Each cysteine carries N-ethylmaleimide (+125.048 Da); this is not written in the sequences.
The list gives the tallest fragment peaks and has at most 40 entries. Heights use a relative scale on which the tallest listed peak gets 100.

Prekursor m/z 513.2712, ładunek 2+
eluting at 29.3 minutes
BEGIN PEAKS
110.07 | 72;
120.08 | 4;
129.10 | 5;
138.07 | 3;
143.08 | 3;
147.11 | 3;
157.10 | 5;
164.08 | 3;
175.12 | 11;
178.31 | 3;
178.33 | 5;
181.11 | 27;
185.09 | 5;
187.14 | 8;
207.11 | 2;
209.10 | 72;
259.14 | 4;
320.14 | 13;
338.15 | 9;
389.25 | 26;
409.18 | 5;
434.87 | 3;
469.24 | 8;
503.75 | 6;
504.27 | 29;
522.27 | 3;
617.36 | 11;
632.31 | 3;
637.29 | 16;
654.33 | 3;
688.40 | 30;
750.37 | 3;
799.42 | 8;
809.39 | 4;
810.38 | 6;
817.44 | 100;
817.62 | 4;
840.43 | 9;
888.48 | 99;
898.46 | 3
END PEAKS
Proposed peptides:
#1 HAEALDITR (99%)
Chemical formula: C43H72N14O15 | Error: -2.3 ppm | Share of listed intensity explained: 79% | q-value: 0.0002 | Order not fixed by the main ion series: none
Peak annotations:
  175.12 y1+
  389.25 y3+
  617.36 y5+
  688.40 y6+
  817.44 y7+
  888.48 y8+
  209.10 b2+
  338.15 b3+
  409.18 b4+
  522.27 b5+
  637.29 b6+
  750.37 b7+
  259.14 y2-NH3+
  320.14 b3-H2O+
  181.11 a2+
  110.07 H immonium

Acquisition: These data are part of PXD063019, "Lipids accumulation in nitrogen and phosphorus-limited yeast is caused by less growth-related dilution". Species listed for the study: Yarrowia lipolytica and Rhodotorula toruloides. Sample details: strain: IFO0880; material: cells; method: label-free data-dependent acquisition, Orbitrap Fusion Lumos. Proteins were proteolysed with trypsin. Fragmentation = HCD.